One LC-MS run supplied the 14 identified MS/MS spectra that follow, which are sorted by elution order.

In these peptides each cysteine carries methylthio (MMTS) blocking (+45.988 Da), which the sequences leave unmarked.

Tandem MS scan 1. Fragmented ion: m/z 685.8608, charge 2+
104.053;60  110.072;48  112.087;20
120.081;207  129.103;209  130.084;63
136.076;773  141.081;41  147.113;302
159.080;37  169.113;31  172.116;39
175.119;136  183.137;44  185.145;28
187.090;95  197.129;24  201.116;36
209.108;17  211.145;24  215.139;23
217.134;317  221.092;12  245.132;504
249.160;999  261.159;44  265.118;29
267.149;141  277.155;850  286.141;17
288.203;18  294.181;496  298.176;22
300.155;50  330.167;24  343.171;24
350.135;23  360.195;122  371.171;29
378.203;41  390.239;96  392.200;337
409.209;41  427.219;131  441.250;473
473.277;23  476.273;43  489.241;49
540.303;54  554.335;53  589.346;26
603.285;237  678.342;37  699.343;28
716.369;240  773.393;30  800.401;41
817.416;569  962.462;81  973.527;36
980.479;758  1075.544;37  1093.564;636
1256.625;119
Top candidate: IYLYTLNENAR as its M+1 isotope [0.99]
Bonds covered: 9 of 10
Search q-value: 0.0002
Species: Gallus gallus
Explained peaks:
immonium R-NH3 112.09
immonium Y 136.08
y1 175.12
int TL-H2O 197.13
int TL 215.14
a2 249.16
int YT 265.12
b2 277.16
y3-NH3 343.17
y3 360.20
int LYT 378.20
b3 390.24
y7++ 409.21
y4 489.24
y5 603.29
y6-NH3 699.34
y6 716.37
y7 817.42
y8-H2O 962.46
y8 980.48
y9-H2O 1075.54
y9 1093.56
y10 1256.63

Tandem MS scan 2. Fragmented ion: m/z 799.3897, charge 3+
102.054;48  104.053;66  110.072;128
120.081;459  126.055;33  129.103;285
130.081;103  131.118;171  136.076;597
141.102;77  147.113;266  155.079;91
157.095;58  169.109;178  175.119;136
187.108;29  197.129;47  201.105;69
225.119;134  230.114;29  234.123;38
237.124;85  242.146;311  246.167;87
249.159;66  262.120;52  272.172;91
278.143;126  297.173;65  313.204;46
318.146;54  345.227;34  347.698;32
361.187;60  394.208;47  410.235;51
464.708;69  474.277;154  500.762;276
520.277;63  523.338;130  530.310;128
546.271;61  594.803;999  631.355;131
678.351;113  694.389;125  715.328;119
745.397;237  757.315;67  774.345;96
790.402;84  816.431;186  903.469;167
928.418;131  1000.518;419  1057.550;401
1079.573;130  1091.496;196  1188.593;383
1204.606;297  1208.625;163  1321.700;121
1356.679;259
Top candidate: IYGPDNNPGYVFGPSANTGQVAR as its M+2 isotope [0.99]
Bonds covered: 13 of 22
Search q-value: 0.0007
Explained peaks:
immonium F 120.08
immonium Y 136.08
y1 175.12
a2 249.16
int YGP 318.15
y3 345.23
y10++ 500.76
y11-H2O++ 520.28
y5 530.31
y6 631.36
y7 745.40
b7-NH3 757.32
b7 774.35
y8 816.43
y9 903.47
b9 928.42
y10 1000.52
y11 1057.55
b10 1091.50
y12 1204.61

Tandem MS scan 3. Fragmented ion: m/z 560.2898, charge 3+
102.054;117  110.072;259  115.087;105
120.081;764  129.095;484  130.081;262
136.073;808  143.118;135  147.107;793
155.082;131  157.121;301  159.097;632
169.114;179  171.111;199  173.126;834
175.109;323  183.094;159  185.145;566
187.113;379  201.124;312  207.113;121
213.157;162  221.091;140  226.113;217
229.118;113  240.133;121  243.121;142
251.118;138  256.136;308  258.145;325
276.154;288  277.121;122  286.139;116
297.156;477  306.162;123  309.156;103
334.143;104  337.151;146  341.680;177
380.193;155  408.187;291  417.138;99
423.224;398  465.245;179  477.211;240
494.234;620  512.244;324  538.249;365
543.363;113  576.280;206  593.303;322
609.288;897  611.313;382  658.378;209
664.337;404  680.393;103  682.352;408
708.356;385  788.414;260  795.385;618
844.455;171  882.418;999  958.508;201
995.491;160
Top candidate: QAGPASVALSSVADFEK as its M+2 isotope [0.99]
Bonds covered: 10 of 16
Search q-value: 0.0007
Species: Gallus gallus
Explained peaks:
immonium E 102.05
immonium F 120.08
int VA-CO 143.12
int GP 155.08
int VA 171.11
int LS-CO 173.13
int LS 201.12
y2-H2O 258.15
y2 276.15
int VAD 286.14
int AGPA 297.16
b4-NH3 337.15
b5-NH3 408.19
y3 423.22
b6-H2O 494.23
b6 512.24
y4 538.25
b7-H2O 593.30
y5 609.29
b7 611.31
b8-H2O 664.34
b8 682.35
y6 708.36
y7 795.39
y8 882.42
y9 995.49

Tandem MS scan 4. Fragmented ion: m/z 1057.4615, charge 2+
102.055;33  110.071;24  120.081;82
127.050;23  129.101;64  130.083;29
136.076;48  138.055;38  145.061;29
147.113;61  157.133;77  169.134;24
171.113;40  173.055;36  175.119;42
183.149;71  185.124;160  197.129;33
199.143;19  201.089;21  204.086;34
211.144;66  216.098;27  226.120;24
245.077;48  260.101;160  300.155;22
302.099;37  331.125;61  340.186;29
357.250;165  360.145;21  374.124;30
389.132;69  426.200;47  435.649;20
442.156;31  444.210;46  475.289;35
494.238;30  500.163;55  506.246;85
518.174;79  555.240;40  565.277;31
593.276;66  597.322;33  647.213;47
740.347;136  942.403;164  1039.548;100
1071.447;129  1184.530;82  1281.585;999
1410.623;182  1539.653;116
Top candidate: LASGDEEEPLESDFSCPIK as its M+2 isotope [0.99]
Bonds covered: 12 of 18
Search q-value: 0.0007
Species: Gallus gallus
Explained peaks:
immonium E 102.06
immonium F 120.08
int SG-H2O 127.05
y1-H2O 129.10
int SG 145.06
y1 147.11
a2 157.13
int GD 173.06
int PL-CO 183.15
int PL 211.14
int ASG 216.10
int DE 245.08
int GDE 302.10
int ASGD 331.13
int EPL 340.19
y3 357.25
int SGDE 389.13
b5-H2O 426.20
b5 444.21
y4 506.25
b6-H2O 555.24
y5 593.28
y6 740.35
y8 942.40
y9 1071.45
y10 1184.53
y11 1281.59
y12 1410.62
y13 1539.65

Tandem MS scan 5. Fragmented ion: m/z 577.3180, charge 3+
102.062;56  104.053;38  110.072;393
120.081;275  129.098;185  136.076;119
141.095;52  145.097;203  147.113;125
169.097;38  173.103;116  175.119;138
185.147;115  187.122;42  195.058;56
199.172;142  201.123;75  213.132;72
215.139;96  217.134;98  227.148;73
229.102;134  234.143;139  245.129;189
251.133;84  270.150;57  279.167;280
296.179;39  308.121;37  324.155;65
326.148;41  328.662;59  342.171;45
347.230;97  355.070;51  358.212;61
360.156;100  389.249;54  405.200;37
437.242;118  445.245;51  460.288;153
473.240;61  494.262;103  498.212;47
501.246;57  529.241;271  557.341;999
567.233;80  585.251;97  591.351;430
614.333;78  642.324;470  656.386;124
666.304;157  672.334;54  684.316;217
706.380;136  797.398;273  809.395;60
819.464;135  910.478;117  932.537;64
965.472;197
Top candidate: TAGMHSVIILDPFISK as its M+1 isotope [0.99]
Bonds covered: 10 of 15
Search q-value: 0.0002
Species: Gallus gallus
Explained peaks:
immonium M 104.05
immonium H 110.07
immonium F 120.08
a2 145.10
y1 147.11
y2 234.14
y5++ 296.18
y3 347.23
int PFI 358.21
int DPF 360.16
int PFIS 445.25
int LDPF 473.24
b5 498.21
b6-H2O 567.23
b6 585.25
y5 591.35
b7-H2O 666.30
b7 684.32
y6 706.38
b8 797.40
y7 819.46
b9 910.48
y8 932.54

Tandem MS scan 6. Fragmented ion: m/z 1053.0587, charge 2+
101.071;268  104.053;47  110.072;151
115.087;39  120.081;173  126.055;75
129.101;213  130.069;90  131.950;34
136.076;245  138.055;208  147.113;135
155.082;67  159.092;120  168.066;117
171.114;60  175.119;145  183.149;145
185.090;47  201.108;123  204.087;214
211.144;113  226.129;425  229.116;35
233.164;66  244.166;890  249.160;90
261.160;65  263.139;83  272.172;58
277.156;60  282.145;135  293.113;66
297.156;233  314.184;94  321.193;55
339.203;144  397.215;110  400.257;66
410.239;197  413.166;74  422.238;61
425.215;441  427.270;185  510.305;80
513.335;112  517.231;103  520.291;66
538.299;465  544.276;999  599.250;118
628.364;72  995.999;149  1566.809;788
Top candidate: IPQAQPGEEWLQVDLGVPK as its M+1 isotope [0.99]
Bonds covered: 9 of 18
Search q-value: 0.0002
Explained peaks:
immonium Q 101.07
y1-H2O 129.10
y1 147.11
immonium W 159.09
a2 183.15
b2 211.14
y2 244.17
int PQA 297.16
b3-H2O 321.19
b3 339.20
y4 400.26
b4 410.24
int PGEE 413.17
int PQAQ 425.22
a5 510.31
y5 513.34
b5-H2O 520.29
b5 538.30
int PGEEW 599.25
y6 628.36
y14 1566.81

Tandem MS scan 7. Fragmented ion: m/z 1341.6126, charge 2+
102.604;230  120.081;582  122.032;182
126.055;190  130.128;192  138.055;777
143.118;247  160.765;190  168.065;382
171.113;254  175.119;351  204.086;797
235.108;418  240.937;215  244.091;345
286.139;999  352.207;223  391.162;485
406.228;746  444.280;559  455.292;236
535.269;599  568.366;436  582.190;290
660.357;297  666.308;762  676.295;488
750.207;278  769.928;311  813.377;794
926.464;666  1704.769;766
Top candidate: AVDFQDAQTYADDNSLLFMETSAK as its M+2 isotope [0.90]
Bonds covered: 9 of 23
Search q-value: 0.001
Species: Gallus gallus
Explained peaks:
immonium F 120.08
a2 143.12
b2 171.11
int YA 235.11
int QD 244.09
b3 286.14
int DFQ 391.16
y4 406.23
y5 535.27
y6 666.31
b6 676.30
y7 813.38
y8 926.46
y15 1704.77

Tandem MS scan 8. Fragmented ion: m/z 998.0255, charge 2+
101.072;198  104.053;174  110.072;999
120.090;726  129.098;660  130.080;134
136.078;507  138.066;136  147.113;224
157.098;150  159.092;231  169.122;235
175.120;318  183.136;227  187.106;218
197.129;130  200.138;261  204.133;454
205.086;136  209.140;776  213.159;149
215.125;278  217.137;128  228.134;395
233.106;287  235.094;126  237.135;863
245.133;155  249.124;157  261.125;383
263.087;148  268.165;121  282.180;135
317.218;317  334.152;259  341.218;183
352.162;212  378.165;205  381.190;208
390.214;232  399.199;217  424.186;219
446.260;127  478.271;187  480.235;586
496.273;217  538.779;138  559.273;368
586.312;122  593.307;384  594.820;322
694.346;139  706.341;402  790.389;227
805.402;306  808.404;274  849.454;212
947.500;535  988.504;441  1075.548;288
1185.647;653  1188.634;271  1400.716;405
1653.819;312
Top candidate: HVDQINTPVAIVEMELGK as its M+2 isotope [0.99]
Bonds covered: 11 of 17
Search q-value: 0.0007
Species: Gallus gallus
Explained peaks:
immonium Q 101.07
immonium M 104.05
immonium H 110.07
y1 147.11
y2-NH3 187.11
int PV 197.13
int IN-CO 200.14
y2 204.13
a2 209.14
int IV 213.16
int IN 228.13
b2 237.14
int PVA 268.17
y3 317.22
b3-H2O 334.15
b3 352.16
y4 446.26
b11-NH3++ 586.31
b5 593.31
b11++ 594.82
y6 706.34
b7-H2O 790.39
y7 805.40
b7 808.40
prec-NH3++ 988.50
b10 1075.55
y11 1185.65
b11 1188.63

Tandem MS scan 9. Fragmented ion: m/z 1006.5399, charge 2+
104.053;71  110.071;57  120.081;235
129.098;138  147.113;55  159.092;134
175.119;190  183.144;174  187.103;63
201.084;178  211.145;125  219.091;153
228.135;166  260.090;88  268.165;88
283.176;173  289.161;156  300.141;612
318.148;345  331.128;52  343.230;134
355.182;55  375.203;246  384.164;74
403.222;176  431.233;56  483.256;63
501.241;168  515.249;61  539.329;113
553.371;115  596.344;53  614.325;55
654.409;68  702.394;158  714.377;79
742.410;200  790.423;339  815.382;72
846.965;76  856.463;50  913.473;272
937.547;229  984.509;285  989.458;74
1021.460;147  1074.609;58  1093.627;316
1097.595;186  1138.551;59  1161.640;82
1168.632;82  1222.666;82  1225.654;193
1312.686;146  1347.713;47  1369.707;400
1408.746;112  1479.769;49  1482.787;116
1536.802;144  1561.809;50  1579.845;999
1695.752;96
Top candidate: MSVLPLGSGALAGNPLEIDR as its M+2 isotope [0.99]
Bonds covered: 12 of 19
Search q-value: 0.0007
Explained peaks:
immonium M 104.05
y1 175.12
int LP 211.15
int PLG 268.17
b3-H2O 300.14
b3 318.15
b4 431.23
int PLGSGA 483.26
y4-NH3 515.25
y6 742.41
y16++ 790.42
y17++ 846.97
b10 913.47
y9 984.51
b12 1097.60
y11 1168.63
y12 1225.65
y13 1312.69
b15-H2O 1347.71
y14 1369.71
y15 1482.79
y16 1579.85

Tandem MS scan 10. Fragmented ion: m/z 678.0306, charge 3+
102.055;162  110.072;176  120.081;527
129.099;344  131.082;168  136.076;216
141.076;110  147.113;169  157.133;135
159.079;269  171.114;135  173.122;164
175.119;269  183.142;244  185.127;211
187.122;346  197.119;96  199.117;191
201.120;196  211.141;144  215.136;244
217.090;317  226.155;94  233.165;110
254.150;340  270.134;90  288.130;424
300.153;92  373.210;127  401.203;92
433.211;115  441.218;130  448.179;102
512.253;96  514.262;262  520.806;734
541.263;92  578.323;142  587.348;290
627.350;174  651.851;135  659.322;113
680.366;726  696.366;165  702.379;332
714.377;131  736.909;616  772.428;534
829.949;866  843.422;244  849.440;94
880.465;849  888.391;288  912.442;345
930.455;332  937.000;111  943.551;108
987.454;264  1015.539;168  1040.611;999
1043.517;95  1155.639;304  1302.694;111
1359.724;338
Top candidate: GTITDALGFDPLKDAEVLR as its M+1 isotope [0.99]
Bonds covered: 13 of 18
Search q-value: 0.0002
Explained peaks:
immonium E 102.06
immonium F 120.08
a2 131.08
int AL-CO 157.13
b2 159.08
int LG 171.11
y1 175.12
int AL 185.13
b3-H2O 254.15
int DAL 300.15
b4 373.21
int ITDA 401.20
int LGFD 433.21
y9++ 520.81
b6-H2O 541.26
y10++ 578.32
y5 587.35
y11++ 651.85
y12++ 680.37
y6 702.38
y13++ 736.91
y14++ 772.43
y15++ 829.95
y16++ 880.47
y17++ 937.00
y8 943.55
y9 1040.61
y10 1155.64
y11 1302.69
y12 1359.72

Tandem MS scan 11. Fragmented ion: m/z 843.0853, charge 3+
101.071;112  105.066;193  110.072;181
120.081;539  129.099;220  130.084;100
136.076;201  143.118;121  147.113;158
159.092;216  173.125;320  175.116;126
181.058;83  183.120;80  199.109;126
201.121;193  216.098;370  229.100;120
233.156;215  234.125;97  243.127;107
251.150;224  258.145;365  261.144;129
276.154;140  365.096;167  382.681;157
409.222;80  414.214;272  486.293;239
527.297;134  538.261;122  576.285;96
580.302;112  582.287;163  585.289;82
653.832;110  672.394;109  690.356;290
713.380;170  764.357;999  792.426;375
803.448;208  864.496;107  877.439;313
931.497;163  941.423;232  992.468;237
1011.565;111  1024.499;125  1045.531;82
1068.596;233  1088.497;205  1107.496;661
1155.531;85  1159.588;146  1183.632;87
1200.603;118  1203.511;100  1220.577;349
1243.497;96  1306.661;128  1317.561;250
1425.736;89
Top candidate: IHYLYLQNNFIDDLPEESFR as its M+1 isotope [0.99]
Bonds covered: 15 of 19
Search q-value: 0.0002
Species: Gallus gallus
Explained peaks:
immonium Q 101.07
immonium H 110.07
immonium F 120.08
immonium Y 136.08
y1 175.12
b2 251.15
y6++ 382.68
y3 409.22
b3 414.21
b4 527.30
y4 538.26
b9++ 580.30
b10++ 653.83
b5 690.36
y6 764.36
b6 803.45
y7 877.44
b7 931.50
y8 992.47
y9 1107.50
b9 1159.59
y10 1220.58
b10 1306.66

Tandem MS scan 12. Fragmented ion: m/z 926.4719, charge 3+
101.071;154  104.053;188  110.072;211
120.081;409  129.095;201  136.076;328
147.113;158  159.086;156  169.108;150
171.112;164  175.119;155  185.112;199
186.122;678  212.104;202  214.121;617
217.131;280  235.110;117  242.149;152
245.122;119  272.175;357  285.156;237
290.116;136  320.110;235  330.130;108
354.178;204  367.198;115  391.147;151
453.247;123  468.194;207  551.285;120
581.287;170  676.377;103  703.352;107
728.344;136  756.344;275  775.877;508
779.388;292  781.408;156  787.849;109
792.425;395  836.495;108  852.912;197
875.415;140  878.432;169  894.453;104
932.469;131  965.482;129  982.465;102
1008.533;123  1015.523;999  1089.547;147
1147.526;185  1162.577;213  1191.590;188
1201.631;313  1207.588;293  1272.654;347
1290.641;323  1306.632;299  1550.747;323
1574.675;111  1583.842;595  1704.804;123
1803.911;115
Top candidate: NVASVCLQIGYPTIASVPHSIVN[Deamidated]GYK [0.90]
Bonds covered: 10 of 25
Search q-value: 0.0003
Species: Gallus gallus
Explained peaks:
immonium Q 101.07
immonium H 110.07
immonium Y 136.08
y1 147.11
a2 186.12
b2 214.12
b3 285.16
b4-H2O 354.18
y3 367.20
int CLQ 391.15
b5-H2O 453.25
y5 581.29
y7 781.41
y15++ 792.43
y9 1015.52
y11 1201.63
y12 1272.65
y15 1583.84

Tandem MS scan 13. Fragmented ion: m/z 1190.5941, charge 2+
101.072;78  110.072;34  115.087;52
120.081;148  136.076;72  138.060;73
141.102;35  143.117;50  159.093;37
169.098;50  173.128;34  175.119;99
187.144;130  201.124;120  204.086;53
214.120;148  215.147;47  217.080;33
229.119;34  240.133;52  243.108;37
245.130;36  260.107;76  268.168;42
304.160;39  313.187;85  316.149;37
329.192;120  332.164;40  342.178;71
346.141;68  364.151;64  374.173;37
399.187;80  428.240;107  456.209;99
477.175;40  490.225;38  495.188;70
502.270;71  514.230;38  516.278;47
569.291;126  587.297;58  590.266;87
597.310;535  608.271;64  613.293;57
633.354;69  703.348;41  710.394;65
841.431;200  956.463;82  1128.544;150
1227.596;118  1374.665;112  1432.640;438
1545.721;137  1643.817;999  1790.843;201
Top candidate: TDVASLFPATFVTADMIPGNPGR as its M+3 isotope [0.90]
Bonds covered: 13 of 22
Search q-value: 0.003
Species: Gallus gallus
Explained peaks:
immonium F 120.08
int PA-CO 141.10
int PA 169.10
int SL-CO 173.13
y1 175.12
int SL 201.12
b2 217.08
int MI 245.13
b3 316.15
y3 329.19
b5-H2O 456.21
int PATFV 516.28
b6-H2O 569.29
b6 587.30
y6 597.31
y7 710.39
y8 841.43
y9 956.46
y11 1128.54
y12 1227.60
y13 1374.67
y16 1643.82

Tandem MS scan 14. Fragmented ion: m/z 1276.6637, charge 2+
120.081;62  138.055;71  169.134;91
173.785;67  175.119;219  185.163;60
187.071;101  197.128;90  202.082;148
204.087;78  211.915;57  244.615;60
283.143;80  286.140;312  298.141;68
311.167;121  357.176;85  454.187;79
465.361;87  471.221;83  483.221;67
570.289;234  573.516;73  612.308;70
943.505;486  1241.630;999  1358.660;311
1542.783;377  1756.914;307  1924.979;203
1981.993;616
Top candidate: DAVANVGPVSVAIDATQPTFFLYR as its M+1 isotope [0.90]
Bonds covered: 9 of 23
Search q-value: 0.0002
Explained peaks:
immonium F 120.08
int PV-CO 169.13
y1 175.12
b2 187.07
int PV 197.13
b3 286.14
b4 357.18
b5-NH3 454.19
b5 471.22
b6 570.29
y7 943.51
y11 1358.66
y13 1542.78

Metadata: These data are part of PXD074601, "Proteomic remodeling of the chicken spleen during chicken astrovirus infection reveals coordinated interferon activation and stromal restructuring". Organism(s): Gallus gallus. The sample: strain: specific-pathogen-free White Leghorn; material: spleen; time: 4 days post-infection. Proteins were digested with trypsin. The instrument used was Q Exactive.